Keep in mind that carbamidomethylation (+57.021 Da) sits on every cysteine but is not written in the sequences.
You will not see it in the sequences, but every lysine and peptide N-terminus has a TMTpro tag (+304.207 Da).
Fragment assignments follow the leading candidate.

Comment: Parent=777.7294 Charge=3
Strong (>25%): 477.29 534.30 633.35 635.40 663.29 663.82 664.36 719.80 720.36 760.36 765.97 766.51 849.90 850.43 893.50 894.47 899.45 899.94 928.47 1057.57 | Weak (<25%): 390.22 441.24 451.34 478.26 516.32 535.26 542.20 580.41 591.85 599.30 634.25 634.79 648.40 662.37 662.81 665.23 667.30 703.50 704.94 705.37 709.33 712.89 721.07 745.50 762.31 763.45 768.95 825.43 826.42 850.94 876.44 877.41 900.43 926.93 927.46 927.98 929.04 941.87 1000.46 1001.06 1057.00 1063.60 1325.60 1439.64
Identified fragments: 390.22 y3; 477.29 y4; 478.26 y4 M+1; 516.32 y5-H2O; 534.30 y5; 633.35 y6; 634.25 y6 M+1; 663.29 b9²⁺; 719.80 b10²⁺; 762.31 y7-H2O; 763.45 y7-NH3; 825.43 b4; 849.90 b12²⁺; 893.50 y8; 894.47 y8 M+1; 899.94 b13²⁺; 928.47 b14²⁺; 1063.60 y10; 1325.60 b9
Best candidate: EEYVQEDAGIIFVGSTNR - 90%
Mods: only the fixed ones
Elemental formula: C96[13C]7H160N24[15N]2O35
Intensity explained: 39%
Bonds covered: 8 of 17
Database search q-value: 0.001
From protein: Protein-glutamine gamma-glutamyltransferase E (TGM3, Q08188)
Observed mass: 2330.166 Da
Residues whose order the peaks leave open: E1-V4, Q5-A8, I11-F12, T16-R18

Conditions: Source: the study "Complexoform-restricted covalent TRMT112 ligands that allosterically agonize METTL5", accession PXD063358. The sample was prepared from Homo sapiens. Experimental condition: strain: Ramos; material: cells; extract: streptavidin enrichment of probe-labelled proteins (protein-directed ABPP); method: TMT multiplex, MS3, Orbitrap; multiplexed conditions: DMSO or competitors FWG-1A, FWG-1B, FWG-2A, FWG-2B (50 µM, 3 h) followed by alkyne probes FWG-3A, FWG-3B, FWG-4A, FWG-4B (10 µM, 1 h); fraction: 05. Proteins were proteolysed with trypsin. Fragmentation: CID. MS2 resolution: low (0.5 m/z tolerance).